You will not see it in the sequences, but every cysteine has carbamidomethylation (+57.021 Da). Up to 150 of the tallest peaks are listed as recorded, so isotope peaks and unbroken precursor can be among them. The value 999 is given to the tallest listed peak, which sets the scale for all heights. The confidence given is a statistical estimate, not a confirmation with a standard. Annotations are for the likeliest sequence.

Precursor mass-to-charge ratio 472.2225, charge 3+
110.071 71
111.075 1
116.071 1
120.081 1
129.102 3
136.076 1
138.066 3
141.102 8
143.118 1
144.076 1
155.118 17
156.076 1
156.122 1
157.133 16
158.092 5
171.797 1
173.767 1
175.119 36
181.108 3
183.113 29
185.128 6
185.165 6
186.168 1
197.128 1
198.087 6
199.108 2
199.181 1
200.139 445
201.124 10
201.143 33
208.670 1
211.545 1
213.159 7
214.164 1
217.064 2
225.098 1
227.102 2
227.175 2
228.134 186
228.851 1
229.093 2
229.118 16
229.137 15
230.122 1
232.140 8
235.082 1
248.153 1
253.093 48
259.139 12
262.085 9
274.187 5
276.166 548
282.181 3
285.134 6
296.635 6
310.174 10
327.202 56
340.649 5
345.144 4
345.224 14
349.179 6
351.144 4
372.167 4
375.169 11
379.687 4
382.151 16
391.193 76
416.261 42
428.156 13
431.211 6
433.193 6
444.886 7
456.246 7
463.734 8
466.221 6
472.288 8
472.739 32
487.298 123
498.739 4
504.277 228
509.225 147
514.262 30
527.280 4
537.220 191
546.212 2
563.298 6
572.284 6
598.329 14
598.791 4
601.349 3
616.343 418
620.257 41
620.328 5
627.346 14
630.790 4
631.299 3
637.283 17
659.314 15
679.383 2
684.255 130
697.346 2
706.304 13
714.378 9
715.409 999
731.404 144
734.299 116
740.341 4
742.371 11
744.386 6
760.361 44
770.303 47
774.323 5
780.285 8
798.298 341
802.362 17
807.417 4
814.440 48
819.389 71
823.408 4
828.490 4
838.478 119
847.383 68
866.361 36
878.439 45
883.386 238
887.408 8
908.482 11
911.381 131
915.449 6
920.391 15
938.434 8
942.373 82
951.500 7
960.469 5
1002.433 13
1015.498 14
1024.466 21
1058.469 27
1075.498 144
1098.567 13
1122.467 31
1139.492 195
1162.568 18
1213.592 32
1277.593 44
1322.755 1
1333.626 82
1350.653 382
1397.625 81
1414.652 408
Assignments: 175.119 is y1 +R, 276.166 is y2 +T, 391.193 is y3 +D, 504.277 is y4 +L, 731.404 is y6 +NI, 878.439 is y7 +M(ox), 1015.498 is y8 +H, 1162.568 is y9 +F, 1277.593 is y10 +D, 253.093 is b2 +HD, 537.220 is b4 +FH, 684.255 is b5 +M(ox), 798.298 is b6 +N, 911.381 is b7 +I, 1024.466 is b8 +L, 1139.492 is b9 +D, 158.092 is y1-NH3, 259.139 is y2-NH3, 714.378 is y6-NH3, 814.440 is y7-CH4SO, 431.211 is y7-NH3++, 951.500 is y8-CH4SO, 1098.567 is y9-CH4SO, 1213.592 is y10-CH4SO, 630.790 is y10-NH3++, 235.082 is b2-H2O, 382.151 is b3-H2O, 620.257 is b5-CH4SO, 734.299 is b6-CH4SO, 780.285 is b6-H2O, 847.383 is b7-CH4SO, 960.469 is b8-CH4SO, 1075.498 is b9-CH4SO, 1122.467 is b9-NH3, 225.098 is a2, 372.167 is a3, 509.225 is a4, 770.303 is a6, 883.386 is a7, 466.221 is p-H2O+++, 1414.652 is p, 375.169 is int(M(ox)NI), 456.246 is int(NILD), 546.212 is int(FHM(ox)N), 110.071 is imm(H), 120.081 is imm(F), 111.075 is imm(H) iso1
ID: HDFHM(ox)NILDTR
Estimated probability: 0.99
Molecular formula: C60H91N19O19S
Calculated mass: 1413.6459 Da
Matched intensity: 49%
Bond coverage: 10 of 10
From protein: Programmed cell death protein 1 (Pdcd1, Q02242)
Position in protein: 104-114
Protein's organism: Mus musculus
Measured neutral mass: 1413.646 Da
Residues the ladder does not order: none

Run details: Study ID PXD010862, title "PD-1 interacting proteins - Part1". The biological source of the sample is Mus musculus. Short-term expanded CD4+ T cells were lysed in n-dodecyl-β-maltoside buffer. Affinity purification was on Strep-Tactin beads with D-biotin elution, then tryptic digestion. Analysis was on an Orbitrap Fusion Lumos using DDA HCD for the spectral library and SWATH-MS for quantification. Sample conditions: material: CD4+ effector T cells; extract: Strep-Tactin affinity purification of PD-1 complexes. Digest: trypsin. Run on Orbitrap Fusion Lumos. Fragment peaks have been charge-reduced to 1+ wherever their charge could be determined.